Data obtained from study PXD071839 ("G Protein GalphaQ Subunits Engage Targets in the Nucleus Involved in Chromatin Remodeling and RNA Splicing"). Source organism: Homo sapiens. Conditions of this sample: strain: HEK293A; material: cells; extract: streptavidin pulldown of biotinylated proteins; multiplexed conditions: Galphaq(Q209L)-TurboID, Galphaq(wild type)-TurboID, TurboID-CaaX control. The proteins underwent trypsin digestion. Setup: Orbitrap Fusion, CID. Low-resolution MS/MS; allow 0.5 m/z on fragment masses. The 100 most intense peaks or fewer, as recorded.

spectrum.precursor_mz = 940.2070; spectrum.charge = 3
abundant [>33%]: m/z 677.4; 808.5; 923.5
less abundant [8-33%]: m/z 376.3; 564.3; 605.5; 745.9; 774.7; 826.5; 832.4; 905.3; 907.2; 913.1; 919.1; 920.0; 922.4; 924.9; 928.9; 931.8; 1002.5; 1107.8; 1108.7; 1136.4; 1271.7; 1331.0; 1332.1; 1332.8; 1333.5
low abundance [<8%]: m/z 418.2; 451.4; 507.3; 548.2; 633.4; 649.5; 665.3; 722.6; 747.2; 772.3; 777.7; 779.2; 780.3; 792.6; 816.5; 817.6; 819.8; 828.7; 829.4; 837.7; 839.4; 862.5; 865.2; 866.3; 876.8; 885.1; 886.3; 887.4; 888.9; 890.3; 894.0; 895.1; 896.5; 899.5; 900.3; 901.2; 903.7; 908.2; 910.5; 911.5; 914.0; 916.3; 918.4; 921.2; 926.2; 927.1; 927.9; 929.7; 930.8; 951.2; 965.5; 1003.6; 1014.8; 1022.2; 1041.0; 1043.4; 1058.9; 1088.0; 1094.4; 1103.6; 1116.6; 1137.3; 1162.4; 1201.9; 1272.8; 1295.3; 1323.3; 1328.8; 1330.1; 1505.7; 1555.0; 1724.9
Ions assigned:
1107.8	b16²⁺
774.7	y10²⁺
1002.5	y14²⁺
1136.4	b17²⁺
605.5	y3
1271.7	b9
745.9	y9²⁺
816.5	b5
1272.8	b9+i
418.2	b1
817.6	b5+i
1555.0	b12
451.4	y1
1328.8	b10
Candidates, best first:
  [+304.2071]-IEGPDLNVEGPEGGLK[+304.2071]GPK[+304.2071] (90%)
Mods: a TMTpro tag on the N-terminus, a TMTpro tag on K16 and a TMTpro tag on K19; Formula: C107[13C]21H211N25[15N]6O38; Cleavages seen: 8 of 18; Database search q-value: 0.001; Protein match: Neuroblast differentiation-associated protein AHNAK (AHNAK, Q09666); Specificity: one end was not made by the enzyme